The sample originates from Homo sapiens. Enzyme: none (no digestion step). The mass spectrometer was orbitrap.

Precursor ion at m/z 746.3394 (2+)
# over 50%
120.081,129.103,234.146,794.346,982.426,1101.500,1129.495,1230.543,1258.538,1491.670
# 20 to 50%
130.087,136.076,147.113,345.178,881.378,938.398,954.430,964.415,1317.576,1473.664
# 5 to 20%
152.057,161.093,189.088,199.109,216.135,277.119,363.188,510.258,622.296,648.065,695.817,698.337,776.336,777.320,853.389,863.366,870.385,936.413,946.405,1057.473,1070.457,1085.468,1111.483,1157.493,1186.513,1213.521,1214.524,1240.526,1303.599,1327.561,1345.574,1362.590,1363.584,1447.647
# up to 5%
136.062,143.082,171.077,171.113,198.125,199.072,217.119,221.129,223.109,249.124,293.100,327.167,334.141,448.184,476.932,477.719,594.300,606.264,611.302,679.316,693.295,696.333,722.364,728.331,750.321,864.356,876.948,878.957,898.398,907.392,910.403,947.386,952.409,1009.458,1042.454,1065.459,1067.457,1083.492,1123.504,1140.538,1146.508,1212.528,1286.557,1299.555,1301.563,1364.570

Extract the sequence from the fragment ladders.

The precursor m/z of 746.3394 at charge 2+ translates to a neutral mass of 1490.664 Da.

y series, reading in from the C-terminus, initial value water plus a proton (19.018):
y1 147.113: +128.095 = K
y2 234.146: +87.033 = S
y3 363.188: +129.042 = E
y4 510.258: +147.070 = F
y5 611.302: +101.044 = T
y6 698.337: +87.035 = S
y8 870.385: +172.048 = a mass that would fit D + G
y10 1140.538: +270.153 = a mass that would fit N + R
y11 1303.599: +163.061 = Y
Step from the final y ion to the whole peptide (MH+): 188.07 = a mass that would fit G + M, or S + T

Start at 1.007 (a proton) and follow the b series from the N-terminus:
b2 189.088: +188.081 = a mass that would fit G + M, or S + T
b? 622.296: +433.208 = a stretch that the mass alone does not identify
b? 679.316: +57.020 = G
b? 794.346: +115.030 = D
b? 881.378: +87.032 = S
b? 982.426: +101.048 = T
b? 1129.495: +147.069 = F
b? 1258.538: +129.043 = E
b? 1345.574: +87.036 = S
Last b ion to MH+ minus water: 128.09 = K

Result: [gap 188.081]Y[gap 270.153]GDSTFESK, incomplete where a mass is shown.

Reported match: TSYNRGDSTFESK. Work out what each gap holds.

188.081: TS, 188.080 by calculation
270.153: NR, 270.144 by calculation
Calculated mass 1490.664 Da; observed 1490.664 Da.

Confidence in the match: very high
Peak labels:
- immonium F, 120.081
- y1-H2O, 129.103
- y1-NH3, 130.087
- immonium Y, 136.076
- y1, 147.113
- a2, 161.093
- b2-H2O, 171.077
- b2, 189.088
- y2-H2O, 216.135
- y2-NH3, 217.119
- internal TF-CO, 221.129
- y2, 234.146
- internal TF, 249.124
- internal FE, 277.119
- b3-H2O, 334.141
- y3-H2O, 345.178
- y3, 363.188
- b4-H2O, 448.184
- y4, 510.258
- a5, 594.300
- y5, 611.302
- b5, 622.296
- b6, 679.316
- y12++, 695.817
- y6, 698.337
- b7-H2O, 776.336
- b7-NH3, 777.320
- b7, 794.346
- a8, 853.389
- b8-H2O, 863.366
- b8-NH3, 864.356
- y8, 870.385
- b8, 881.378
- a9, 954.430
- b9-H2O, 964.415
- b9, 982.426
- y9-NH3, 1009.458
- a10, 1101.500
- b10-H2O, 1111.483
- y10-NH3, 1123.504
- b10, 1129.495
- y10, 1140.538
- a11, 1230.543
- b11-H2O, 1240.526
- b11, 1258.538
- y11, 1303.599
- a12, 1317.576
- b12-H2O, 1327.561
- b12, 1345.574
- prec, 1491.670